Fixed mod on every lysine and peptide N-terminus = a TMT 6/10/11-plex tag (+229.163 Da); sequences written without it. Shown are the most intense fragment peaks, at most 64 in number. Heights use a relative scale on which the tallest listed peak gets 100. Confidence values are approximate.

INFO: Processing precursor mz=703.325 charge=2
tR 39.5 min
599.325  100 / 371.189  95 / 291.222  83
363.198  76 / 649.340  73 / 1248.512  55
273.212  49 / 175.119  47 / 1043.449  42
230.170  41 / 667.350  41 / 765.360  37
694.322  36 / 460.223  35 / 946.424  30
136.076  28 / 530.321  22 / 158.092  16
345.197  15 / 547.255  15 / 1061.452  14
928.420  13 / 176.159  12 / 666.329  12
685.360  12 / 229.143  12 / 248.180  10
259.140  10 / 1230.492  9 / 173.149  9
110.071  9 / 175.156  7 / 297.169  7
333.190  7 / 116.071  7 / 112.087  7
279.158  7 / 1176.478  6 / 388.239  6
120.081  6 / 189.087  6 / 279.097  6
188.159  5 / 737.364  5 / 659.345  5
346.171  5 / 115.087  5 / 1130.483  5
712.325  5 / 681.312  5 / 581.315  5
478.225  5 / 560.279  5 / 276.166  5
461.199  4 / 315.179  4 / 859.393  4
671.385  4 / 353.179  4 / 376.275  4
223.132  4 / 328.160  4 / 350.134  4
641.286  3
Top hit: DDSFAYDSTR - almost certain
PTMs: only the fixed ones | Elemental formula: C57[13C]4H89N14[15N]O23 | Cleavages seen: 9 of 9 | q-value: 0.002 | Neutral mass: 1404.635 Da | Order not fixed by the main ion series: none
Labelled peaks: immonium R-NH3 = 112.087 | immonium F = 120.081 | immonium Y = 136.076 | y1-NH3 = 158.092 | y1 = 175.119 | intact tag = 230.170 | y2-NH3 = 259.140 | y2 = 276.166 | b1 = 345.197 | y3-NH3 = 346.171 | int. DSF = 350.134 | y3 = 363.198 | b2 = 460.223 | y4-NH3 = 461.199 | y4 = 478.225 | b3 = 547.255 | y5 = 641.286 | a4 = 666.329 | b4 = 694.322 | y6 = 712.325 | a5 = 737.364 | b5 = 765.360 | y7 = 859.393 | b6 = 928.420 | y8 = 946.424 | b7 = 1043.449 | y9 = 1061.452 | b8 = 1130.483

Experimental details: The sample originates from Plasmodium falciparum. Recorded for this sample: material: schizont-infected erythrocytes; genotype: PfAIP-2xFKBP-GFP with mCherry-FRB-BirA* ligase; extract: streptavidin enrichment of biotinylated proteins; method: TMT labelling, nanoLC-MS/MS Q Exactive Plus, positive DDA; mixed samples: rapalog-treated and untreated. Digested with trypsin.